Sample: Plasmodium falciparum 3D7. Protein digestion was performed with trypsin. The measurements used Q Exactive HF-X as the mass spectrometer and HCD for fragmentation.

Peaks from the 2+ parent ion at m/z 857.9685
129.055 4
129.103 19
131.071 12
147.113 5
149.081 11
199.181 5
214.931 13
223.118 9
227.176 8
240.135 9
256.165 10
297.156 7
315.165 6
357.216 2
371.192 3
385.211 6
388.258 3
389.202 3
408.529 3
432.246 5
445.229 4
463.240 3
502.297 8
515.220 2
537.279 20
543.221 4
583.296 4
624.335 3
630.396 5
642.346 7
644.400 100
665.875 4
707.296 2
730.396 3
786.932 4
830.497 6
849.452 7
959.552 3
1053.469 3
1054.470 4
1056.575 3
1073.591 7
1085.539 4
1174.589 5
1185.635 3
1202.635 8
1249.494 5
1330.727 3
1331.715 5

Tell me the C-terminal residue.
Lysine, i.e. K.

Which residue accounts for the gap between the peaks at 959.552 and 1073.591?
Peak-to-peak difference 114.039; matches asparagine (N), residue mass 114.043.

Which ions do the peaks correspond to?
  147.113 y1
  388.258 y3
  502.297 y4
  630.396 y5
  830.497 y7
  959.552 y8
  1073.591 y9
  1202.635 y10
  1330.727 y11
  665.875 y11 2+
  730.396 y12 2+
  786.932 y13 2+
  256.165 b3
  385.211 b4
  642.346 b6
  1085.539 b10
  129.103 y1-H2O
  1056.575 y9-NH3
  624.335 b6-H2O
  357.216 a4
  849.452 parent-NH3 2+

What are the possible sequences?
AALEKENESLKNQLK (confidence 0.99)